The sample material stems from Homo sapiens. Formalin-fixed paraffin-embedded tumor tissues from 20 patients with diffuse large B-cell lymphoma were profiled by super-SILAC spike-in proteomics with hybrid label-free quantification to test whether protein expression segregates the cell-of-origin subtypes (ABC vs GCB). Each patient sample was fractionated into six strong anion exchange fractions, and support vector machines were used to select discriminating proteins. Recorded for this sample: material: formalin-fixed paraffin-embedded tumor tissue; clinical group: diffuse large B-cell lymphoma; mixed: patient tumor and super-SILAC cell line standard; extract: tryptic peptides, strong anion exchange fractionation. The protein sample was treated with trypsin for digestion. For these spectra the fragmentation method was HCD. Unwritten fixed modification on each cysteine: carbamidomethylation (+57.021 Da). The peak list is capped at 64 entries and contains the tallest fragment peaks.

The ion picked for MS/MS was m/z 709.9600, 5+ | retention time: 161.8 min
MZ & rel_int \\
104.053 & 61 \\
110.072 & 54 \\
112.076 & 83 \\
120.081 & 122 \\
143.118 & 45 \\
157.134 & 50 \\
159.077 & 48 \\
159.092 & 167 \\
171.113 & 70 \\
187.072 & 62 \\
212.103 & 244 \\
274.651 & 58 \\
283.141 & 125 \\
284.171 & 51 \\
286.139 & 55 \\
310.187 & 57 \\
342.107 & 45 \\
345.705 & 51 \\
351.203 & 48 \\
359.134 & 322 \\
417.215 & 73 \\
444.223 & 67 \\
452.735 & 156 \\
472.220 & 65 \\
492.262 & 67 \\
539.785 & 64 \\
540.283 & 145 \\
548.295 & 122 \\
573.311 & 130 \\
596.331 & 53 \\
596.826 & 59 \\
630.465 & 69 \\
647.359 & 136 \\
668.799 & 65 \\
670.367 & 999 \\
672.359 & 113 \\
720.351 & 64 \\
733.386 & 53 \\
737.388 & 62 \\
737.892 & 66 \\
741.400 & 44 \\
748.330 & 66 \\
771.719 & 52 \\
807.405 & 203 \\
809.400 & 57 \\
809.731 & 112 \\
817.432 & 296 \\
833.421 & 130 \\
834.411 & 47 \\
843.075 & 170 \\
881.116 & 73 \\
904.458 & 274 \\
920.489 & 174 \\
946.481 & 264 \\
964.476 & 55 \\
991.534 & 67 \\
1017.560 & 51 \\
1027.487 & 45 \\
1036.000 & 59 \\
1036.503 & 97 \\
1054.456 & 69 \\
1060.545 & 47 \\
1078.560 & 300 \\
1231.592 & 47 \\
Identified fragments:
* 284.171 = y2
* 492.262 = y4
* 807.405 = y7
* 920.489 = y8
* 991.534 = y9
* 1078.560 = y10
* 539.785 = y10^2+
* 596.331 = y11^2+
* 737.388 = y14^2+
* 1036.000 = y19^2+
* 809.400 = y23^3+
* 843.075 = y24^3+
* 904.458 = y26^3+
* 1060.545 = y10-H2O
* 1027.487 = y19-NH3^2+
* 817.432 = b8-H2O
* 283.141 = internal-PNA
* 286.139 = internal-VAD
* 104.053 = Imm-M
* 110.072 = Imm-H
* 737.892 = y14^2+ isotope
* 809.731 = y23^3+ isotope
* 1036.503 = y19^2+ isotope
Top hit: (ac)-GHGKKVADALTNAVAHVDDMPNALSALSDLHAHK, fairly high
Chemical formula: C152H245N47O49S
Calculated monoisotopic mass: 3544.7845 Da
Error: -5.9 ppm
Bonds covered: 12 of 33
From protein: Hemoglobin subunit alpha (HBA1, P69905)
Location: 58-91
Protein's organism: Homo sapiens
Residues the ladder does not order: G1-D8, A9-L10, N12-A15, H16-M20, P21-A23, S28-L30, H31-A32, H33-K34